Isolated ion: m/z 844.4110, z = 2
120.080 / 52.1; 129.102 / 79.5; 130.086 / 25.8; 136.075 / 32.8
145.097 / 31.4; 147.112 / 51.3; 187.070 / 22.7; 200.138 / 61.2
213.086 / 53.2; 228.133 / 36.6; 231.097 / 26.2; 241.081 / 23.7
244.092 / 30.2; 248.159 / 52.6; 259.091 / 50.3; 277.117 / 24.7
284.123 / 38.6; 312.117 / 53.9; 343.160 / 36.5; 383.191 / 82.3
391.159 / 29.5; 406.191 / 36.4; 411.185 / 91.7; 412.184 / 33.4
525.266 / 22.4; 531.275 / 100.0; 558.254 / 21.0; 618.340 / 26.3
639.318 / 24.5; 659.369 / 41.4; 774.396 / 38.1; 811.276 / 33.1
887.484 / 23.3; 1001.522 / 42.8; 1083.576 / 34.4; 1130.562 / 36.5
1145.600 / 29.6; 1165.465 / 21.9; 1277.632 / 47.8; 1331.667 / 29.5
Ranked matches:
* [Gln->pyro-Glu]-QEAVFENLDKPGETK (confidence 99%)
Modified residues: cyclisation to pyroglutamate on the N-terminus; Molecular formula: C74H114N18O27; Matched intensity: 77%; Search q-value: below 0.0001; Source protein: Sulfide:quinone oxidoreductase, mitochondrial (SQOR, A0A671WFM4); Residues: 329-343; Protein's organism: Sparus aurata; Observed mass: 1686.807 Da; Order taken from the database: Q1-E2, P11-E13
Peak annotations:
| m/z | ion |
|---|---|
| 120.080 | imm. F |
| 129.102 | y1-H2O |
| 130.086 | y1-NH3 |
| 147.112 | y1 |
| 187.070 | int(GE) |
| 200.138 | int(NL-CO) |
| 213.086 | a2 |
| 228.133 | int(NL) |
| 231.097 | int(ET) |
| 241.081 | b2 |
| 244.092 | int(EN) |
| 248.159 | y2 |
| 277.117 | int(FE) |
| 284.123 | a3 |
| 312.117 | b3 |
| 343.160 | int(NLD) |
| 383.191 | a4 |
| 391.159 | int(FEN) |
| 411.185 | b4 |
| 531.275 | y5 |
| 558.254 | b5 |
| 639.318 | y11^2 |
| 659.369 | y6 |
| 774.396 | y7 |
| 887.484 | y8 |
| 1001.522 | y9 |
| 1130.562 | y10 |
| 1277.632 | y11 |

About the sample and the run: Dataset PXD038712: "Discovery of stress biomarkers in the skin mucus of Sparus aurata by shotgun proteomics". Source species: Sparus aurata. Sample details: material: skin mucus; treatment: hypoxia. Proteins were cut into peptides with trypsin. Note that the instrument was Q Exactive.